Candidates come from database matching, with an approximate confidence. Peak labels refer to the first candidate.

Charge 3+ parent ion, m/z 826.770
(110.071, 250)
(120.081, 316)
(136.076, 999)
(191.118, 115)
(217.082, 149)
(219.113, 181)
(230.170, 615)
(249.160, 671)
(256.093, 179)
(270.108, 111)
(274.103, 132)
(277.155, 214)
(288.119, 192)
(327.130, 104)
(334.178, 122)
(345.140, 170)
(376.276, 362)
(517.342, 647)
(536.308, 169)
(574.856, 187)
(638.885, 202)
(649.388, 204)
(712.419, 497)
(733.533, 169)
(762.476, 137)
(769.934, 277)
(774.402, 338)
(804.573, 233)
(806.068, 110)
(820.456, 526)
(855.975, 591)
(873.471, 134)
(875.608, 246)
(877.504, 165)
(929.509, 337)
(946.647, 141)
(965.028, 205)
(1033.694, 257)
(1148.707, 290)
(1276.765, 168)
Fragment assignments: 376.276 [y1 +K[TMT6plex]]; 733.533 [y2 +K[TMT6plex]]; 804.573 [y3 +A]; 875.608 [y4 +A]; 946.647 [y5 +A]; 517.342 [y6(2+) +S]; 1148.707 [y7 +D]; 574.856 [y7(2+)]; 1276.765 [y8 +Q]; 638.885 [y8(2+)]; 712.419 [y9(2+) +F]; 769.934 [y10(2+) +D]; 820.456 [y11(2+) +T]; 855.975 [y12(2+) +A]; 929.509 [y13(2+) +F]; 965.028 [y14(2+) +A]; 277.155 [b2 +LY]; 334.178 [b3 +G]; 249.160 [a2]; 191.118 [internal AF-CO]; 217.082 [internal SE]; 219.113 [internal AF]; 256.093 [internal GSE-H2O]; 270.108 [internal SEA-H2O]; 274.103 [internal GSE]; 288.119 [internal SEA]; 345.140 [internal GSEA]; 120.081 [imm(F)]; 136.076 [imm(Y)]; 230.170 [tag ion]
Putative peptide: LYGSEAFATDFQDSAAAK[TMT6plex]K[TMT6plex]
Match confidence: almost certain
Close rivals: none in contention
Mods: a TMT 6/10/11-plex tag on K18 and a TMT 6/10/11-plex tag on K19 | Molecular formula: C106[13C]8H174N24[15N]2O35 | Monoisotopic mass: 2477.2844 Da | Bonds covered: 16 of 18 | Observed mass: 2477.288 Da | Residues whose order the peaks leave open: L1-Y2, S4-E5

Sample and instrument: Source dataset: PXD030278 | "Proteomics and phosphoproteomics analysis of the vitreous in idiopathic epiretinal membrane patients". The sample was obtained from Homo sapiens. Experimental condition: material: vitreous humor. Enzyme used for proteolysis: trypsin. Mass spectrometer Orbitrap Exploris 480, fragmentation HCD.